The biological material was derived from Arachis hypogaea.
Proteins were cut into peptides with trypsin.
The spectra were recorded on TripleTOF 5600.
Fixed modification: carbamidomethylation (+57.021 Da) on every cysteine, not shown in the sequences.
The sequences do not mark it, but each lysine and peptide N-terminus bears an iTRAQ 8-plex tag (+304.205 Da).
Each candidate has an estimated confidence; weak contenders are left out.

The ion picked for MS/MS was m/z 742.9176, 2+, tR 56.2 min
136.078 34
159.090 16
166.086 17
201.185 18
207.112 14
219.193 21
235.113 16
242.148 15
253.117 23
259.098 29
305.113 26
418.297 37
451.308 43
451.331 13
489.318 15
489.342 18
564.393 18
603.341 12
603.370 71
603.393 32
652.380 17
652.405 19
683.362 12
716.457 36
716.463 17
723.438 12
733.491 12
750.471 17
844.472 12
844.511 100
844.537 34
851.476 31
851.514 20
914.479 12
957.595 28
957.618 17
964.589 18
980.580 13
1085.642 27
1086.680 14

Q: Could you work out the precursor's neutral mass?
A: Neutral mass = 2 × (m/z − 1.00728) = 1483.821 Da.

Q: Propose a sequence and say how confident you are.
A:
  LANLQIQFSF 0.99

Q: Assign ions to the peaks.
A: 844.511 -> b5, 603.370 -> b3, 418.297 -> b1, 957.595 -> b6, 1085.642 -> b7, 253.117 -> y2, 489.342 -> b2, 166.086 -> y1, 716.463 -> b4

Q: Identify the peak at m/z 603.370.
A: The peak at m/z 603.370 belongs to b3, i.e. the first 3 residues (LAN), charge 1+.

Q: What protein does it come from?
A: Legume lectin domain-containing protein (Ahy_A09g041451, A0A445BCT0), residues 87 to 96.